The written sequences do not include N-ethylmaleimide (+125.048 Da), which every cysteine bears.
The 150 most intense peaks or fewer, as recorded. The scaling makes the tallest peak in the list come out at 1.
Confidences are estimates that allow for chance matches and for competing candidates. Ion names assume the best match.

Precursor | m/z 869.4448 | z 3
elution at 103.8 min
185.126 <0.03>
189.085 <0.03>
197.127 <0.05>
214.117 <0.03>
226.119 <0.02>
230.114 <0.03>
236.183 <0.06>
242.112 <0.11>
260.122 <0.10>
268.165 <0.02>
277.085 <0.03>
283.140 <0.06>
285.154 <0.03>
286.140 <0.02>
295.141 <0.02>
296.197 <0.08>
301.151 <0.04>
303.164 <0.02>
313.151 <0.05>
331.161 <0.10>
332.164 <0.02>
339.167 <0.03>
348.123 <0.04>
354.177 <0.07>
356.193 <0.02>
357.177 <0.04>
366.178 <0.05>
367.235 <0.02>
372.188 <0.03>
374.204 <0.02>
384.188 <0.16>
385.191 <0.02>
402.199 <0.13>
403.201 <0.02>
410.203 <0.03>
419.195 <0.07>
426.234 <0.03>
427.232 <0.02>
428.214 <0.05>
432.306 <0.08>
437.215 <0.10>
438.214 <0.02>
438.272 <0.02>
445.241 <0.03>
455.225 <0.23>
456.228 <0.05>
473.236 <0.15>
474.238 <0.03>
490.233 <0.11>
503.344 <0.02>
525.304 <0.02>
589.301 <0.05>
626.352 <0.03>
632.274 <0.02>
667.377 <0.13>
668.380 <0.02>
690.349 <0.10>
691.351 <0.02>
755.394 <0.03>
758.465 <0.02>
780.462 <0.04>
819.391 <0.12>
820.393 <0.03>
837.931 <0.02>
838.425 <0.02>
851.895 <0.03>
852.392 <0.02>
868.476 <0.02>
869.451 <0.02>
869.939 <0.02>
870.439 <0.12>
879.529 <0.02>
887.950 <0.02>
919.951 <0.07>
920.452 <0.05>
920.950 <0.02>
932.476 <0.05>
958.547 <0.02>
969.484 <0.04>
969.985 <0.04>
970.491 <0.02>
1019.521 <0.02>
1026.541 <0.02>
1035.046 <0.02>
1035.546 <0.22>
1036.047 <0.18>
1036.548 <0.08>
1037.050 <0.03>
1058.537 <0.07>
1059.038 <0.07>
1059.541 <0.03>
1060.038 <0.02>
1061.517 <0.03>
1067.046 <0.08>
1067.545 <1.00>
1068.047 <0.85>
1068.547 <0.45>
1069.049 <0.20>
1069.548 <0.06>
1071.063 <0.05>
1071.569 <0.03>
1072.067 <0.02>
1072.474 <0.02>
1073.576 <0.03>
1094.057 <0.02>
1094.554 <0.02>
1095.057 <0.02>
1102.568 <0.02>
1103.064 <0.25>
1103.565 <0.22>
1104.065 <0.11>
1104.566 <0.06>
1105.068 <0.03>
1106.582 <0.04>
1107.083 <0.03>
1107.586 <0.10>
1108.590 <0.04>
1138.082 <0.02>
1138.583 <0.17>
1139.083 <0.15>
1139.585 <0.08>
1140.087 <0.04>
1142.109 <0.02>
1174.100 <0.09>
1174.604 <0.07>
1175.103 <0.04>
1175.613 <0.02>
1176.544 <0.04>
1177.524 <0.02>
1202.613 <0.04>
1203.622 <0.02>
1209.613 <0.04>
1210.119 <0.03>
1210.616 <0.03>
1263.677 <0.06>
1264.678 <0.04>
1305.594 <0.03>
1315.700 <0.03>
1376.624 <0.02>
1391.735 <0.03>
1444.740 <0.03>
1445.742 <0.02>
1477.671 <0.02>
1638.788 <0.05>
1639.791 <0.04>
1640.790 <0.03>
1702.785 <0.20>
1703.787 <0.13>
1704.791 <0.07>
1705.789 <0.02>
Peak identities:
* 185.126 = y1
* 189.085 = b2
* 197.127 = internal-PV
* 214.117 = internal-AAA
* 226.119 = internal-PQ
* 230.114 = internal-QT
* 236.183 = internal-VK[Label:13C(6)15N(2)]
* 242.112 = b3-18
* 260.122 = b3
* 268.165 = y2-64
* 283.140 = internal-QTA-18
* 285.154 = internal-AAAA
* 296.197 = internal-PVV
* 301.151 = internal-QTA
* 303.164 = a4
* 313.151 = b4-18
* 331.161 = b4
* 332.164 = b4 M+1
* 367.235 = internal-APVV
* 374.204 = a5
* 384.188 = b5-18
* 385.191 = b5-18 M+1
* 402.199 = b5
* 403.201 = b5 M+1
* 410.203 = y7^2
* 419.195 = y3
* 426.234 = y4-64
* 432.306 = internal-PVVK[Label:13C(6)15N(2)]
* 445.241 = a6
* 455.225 = b6-18
* 456.228 = b6-18 M+1
* 473.236 = b6
* 474.238 = b6 M+1
* 490.233 = y4
* 525.304 = y5-64
* 589.301 = y5
* 626.352 = y6-64
* 690.349 = y6
* 691.351 = y6 M+1
* 755.394 = y7-64
* 819.391 = y7
* 820.393 = y7 M+1
* 837.931 = b17^2
* 838.425 = b17^2 M+1
* 851.895 = y15^2
* 852.392 = y15^2 M+1
* 868.476 = y8-64
* 887.950 = y16-64^2
* 919.951 = y16^2
* 920.452 = y16^2 M+1
* 920.950 = y16^2 M+2
* 932.476 = y8
* 969.484 = y17^2
* 969.985 = y17^2 M+1
* 970.491 = y17^2 M+2
* 1035.546 = y19-64^2
* 1036.047 = y19-64^2 M+1
* 1036.548 = y19-64^2 M+2
* 1037.050 = y19-64^2 M+3
* 1058.537 = y19-18^2
* 1059.038 = y19-18^2 M+1
* 1059.541 = y19-18^2 M+2
* 1060.038 = y19-18^2 M+3
* 1061.517 = y9
* 1067.545 = y19^2
* 1068.047 = y19^2 M+1
* 1068.547 = y19^2 M+2
* 1069.049 = y19^2 M+3
* 1071.063 = y20-64^2
* 1071.569 = y20-64^2 M+1
* 1072.067 = y20-64^2 M+2
* 1094.057 = y20-18^2
* 1094.554 = y20-18^2 M+1
* 1095.057 = y20-18^2 M+2
* 1103.064 = y20^2
* 1103.565 = y20^2 M+1
* 1104.065 = y20^2 M+2
* 1104.566 = y20^2 M+3
* 1106.582 = y21-64^2
* 1107.083 = y21-64^2 M+1
* 1138.082 = b23^2
* 1138.583 = y21^2
* 1139.083 = y21^2 M+1
* 1139.585 = y21^2 M+2
* 1140.087 = y21^2 M+3
* 1142.109 = y22-64^2
* 1174.100 = y22^2
* 1174.604 = y22^2 M+1
* 1175.103 = y22^2 M+2
* 1175.613 = y22^2 M+3
* 1176.544 = y10
* 1209.613 = y23^2
* 1210.119 = y23^2 M+1
* 1210.616 = y23^2 M+2
* 1305.594 = y11
* 1376.624 = y12
* 1477.671 = y13
* 1638.788 = y15-64
* 1639.791 = y15-64 M+1
* 1640.790 = y15-64 M+2
* 1702.785 = y15
* 1703.787 = y15 M+1
* 1704.791 = y15 M+2
* 1705.789 = y15 M+3
Call: TSAAAAPVVK[Label:13C(6)15N(2)]PQTAEDELETVASM[Oxidation]R[Label:13C(6)15N(4)]
Conf.: 99%
Molecular formula: C96[13C]12H182N24[15N]6O41S
Calculated mass: 2605.3024 Da
Cleavages seen: 21 of 24
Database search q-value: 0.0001
From protein: ADP-ribosylation factor GTPase activating protein 3, isoform H (ArfGAP3, A8JNX0)
Position in protein: 257-281
Organism: Drosophila melanogaster

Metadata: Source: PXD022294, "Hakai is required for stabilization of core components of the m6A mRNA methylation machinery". The material is from Drosophila melanogaster. Recorded for this sample: strain: S2R+; material: cells; silac mix: Hakai knockdown (heavy) vs lacZ control knockdown (light), forward. Digestion: trypsin. Instrument: Q Exactive Plus, HCD.